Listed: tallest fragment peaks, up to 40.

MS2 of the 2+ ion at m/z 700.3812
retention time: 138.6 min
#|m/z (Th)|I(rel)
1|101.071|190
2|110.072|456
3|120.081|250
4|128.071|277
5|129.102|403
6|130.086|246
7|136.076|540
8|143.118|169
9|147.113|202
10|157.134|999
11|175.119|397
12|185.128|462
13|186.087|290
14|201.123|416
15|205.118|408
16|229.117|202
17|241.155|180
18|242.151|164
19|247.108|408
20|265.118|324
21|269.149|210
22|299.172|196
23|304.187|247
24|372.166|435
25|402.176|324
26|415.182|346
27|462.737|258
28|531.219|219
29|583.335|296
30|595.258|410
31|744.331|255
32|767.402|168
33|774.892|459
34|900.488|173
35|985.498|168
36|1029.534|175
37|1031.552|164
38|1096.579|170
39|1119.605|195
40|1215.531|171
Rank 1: YAHVGDVIVAT[Formyl]VK
Match probability: 0.30
Other candidates: something else (confidence 0.70)
Fragment annotation: y1 = 147.113, y11(2+) = 583.335, b3 = 372.166, y1-H2O = 129.102, y1-NH3 = 130.086, imm(H) = 110.072, imm(Y) = 136.076

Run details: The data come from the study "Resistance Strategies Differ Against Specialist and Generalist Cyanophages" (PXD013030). Sample details: organism: Synechococcus; treatment: cyanophage infection. Enzyme: trypsin. Precursors were fragmented using HCD; instrument: Q Exactive.